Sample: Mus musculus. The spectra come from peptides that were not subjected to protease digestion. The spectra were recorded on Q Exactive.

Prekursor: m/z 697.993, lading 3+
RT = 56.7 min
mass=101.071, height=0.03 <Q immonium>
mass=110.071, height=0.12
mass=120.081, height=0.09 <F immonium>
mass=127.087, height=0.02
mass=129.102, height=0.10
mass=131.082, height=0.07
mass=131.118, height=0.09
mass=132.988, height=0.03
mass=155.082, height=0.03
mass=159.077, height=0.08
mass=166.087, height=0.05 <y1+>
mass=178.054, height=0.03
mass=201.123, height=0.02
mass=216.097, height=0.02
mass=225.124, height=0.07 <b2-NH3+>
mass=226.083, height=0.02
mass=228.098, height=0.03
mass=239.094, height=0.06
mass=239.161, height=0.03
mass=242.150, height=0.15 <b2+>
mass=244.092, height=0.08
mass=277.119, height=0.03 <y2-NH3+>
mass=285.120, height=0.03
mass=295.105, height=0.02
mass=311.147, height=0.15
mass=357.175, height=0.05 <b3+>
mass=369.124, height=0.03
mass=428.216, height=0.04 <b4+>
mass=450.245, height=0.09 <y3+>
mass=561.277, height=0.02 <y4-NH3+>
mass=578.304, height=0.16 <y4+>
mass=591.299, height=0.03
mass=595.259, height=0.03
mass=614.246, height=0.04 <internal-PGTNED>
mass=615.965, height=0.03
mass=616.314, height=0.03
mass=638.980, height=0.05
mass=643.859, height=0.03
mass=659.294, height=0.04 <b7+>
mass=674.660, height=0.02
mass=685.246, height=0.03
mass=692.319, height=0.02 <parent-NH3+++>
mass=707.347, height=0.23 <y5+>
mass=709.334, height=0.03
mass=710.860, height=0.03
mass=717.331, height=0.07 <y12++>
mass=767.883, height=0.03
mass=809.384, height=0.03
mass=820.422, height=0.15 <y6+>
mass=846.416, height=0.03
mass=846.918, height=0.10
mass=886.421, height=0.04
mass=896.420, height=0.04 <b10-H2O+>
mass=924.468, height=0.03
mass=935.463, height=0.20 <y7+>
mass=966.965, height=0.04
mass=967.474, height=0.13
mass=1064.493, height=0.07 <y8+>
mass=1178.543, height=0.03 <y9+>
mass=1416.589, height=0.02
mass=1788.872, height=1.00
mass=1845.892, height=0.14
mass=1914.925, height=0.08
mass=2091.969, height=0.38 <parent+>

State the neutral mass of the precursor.
2090.957 Da, which is the difference m/z − 1.00728 multiplied by 3.

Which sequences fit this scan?
LQDASSGPGTNEDLEQRQF
Certainty: high

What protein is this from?
Gastrin (Gast, P48757), residues 29 to 47.

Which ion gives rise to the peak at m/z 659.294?
m/z 659.294 represents b7+, namely the first 7 residues (LQDASSG), charge 1+.